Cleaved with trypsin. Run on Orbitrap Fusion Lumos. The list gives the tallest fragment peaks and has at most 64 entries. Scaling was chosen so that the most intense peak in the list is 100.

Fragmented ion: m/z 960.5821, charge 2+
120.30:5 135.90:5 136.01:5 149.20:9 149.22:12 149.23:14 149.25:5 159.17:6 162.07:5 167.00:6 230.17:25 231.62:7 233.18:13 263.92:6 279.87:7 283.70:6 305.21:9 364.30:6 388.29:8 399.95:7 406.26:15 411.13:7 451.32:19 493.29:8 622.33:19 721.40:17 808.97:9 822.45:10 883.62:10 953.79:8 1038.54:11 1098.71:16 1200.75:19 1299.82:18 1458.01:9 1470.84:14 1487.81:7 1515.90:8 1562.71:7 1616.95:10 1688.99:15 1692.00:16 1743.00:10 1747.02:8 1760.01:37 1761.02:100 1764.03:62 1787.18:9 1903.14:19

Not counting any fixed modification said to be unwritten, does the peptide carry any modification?
Yes (a TMTpro tag on the N-terminus, a TMTpro tag on K8 and a TMTpro tag on K9).

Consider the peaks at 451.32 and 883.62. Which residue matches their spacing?
Subtraction gives 432.30, which matches the residue mass of lysine (K) with a TMTpro tag (432.30).

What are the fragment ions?
whole tag at 305.21, b1+ at 406.26, y1+ at 451.32, b2+ at 493.29, b3+ at 622.33, b4+ at 721.40, b5+ at 822.45, y2+ at 883.62, y4+ at 1098.71

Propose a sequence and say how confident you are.
(+304.21)-TSEVTSQK(+304.21)K(+304.21), 0.99